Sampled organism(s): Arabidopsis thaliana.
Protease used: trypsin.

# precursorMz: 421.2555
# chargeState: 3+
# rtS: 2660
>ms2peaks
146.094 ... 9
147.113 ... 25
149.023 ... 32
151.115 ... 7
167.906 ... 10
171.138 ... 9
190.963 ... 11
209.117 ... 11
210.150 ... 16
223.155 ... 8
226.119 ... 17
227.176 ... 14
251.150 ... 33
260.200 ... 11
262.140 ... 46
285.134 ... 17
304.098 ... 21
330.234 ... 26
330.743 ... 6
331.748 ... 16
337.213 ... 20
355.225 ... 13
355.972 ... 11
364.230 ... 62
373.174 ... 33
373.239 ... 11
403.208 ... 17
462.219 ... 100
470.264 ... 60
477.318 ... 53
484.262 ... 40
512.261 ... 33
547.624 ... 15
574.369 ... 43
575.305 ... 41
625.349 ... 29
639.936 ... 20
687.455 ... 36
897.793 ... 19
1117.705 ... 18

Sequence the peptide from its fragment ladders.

Precursor (3+) at m/z 421.2555: neutral mass 1260.745 Da.

y series, C-terminal end first, starting from the mass of water plus a proton (19.018):
y1 147.113: +128.095 = K
y2 262.140: +115.027 = D
y4 462.219: +200.079 = a gap that may be A + E, or C + P (this step gives no order)
y5 575.305: +113.086 = L/I
Remainder from the last y ion to MH+: 686.45 = an unassigned stretch

b series, reading in from the N-terminus, initial value a proton (1.007):
b2 227.176: +226.169 = a gap consistent with L/I + L/I
b4 477.318: +250.142 = a gap that may be H + L/I (this step gives no order)
b5 574.369: +97.051 = P
b6 687.455: +113.086 = L/I

Putting the steps together: [226.169 Da][250.142 Da]PLL[200.079 Da]DK. This is not a full sequence. L stands for leucine or isoleucine, which have the same mass.

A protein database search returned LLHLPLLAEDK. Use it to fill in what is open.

Gap 226.169 -> LL (226.168)
Gap 250.142 -> HL (250.143)
Gap 200.079 -> AE (200.080)
The whole peptide comes to 1260.744 Da, against 1260.745 measured.

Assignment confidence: 99%
Peak annotations: 147.113 is y1, 262.140 is y2, 462.219 is y4, 575.305 is y5, 227.176 is b2, 477.318 is b4, 574.369 is b5, 687.455 is b6, 373.174 is y3-18, 223.155 is internal-LH-28, 251.150 is internal-LH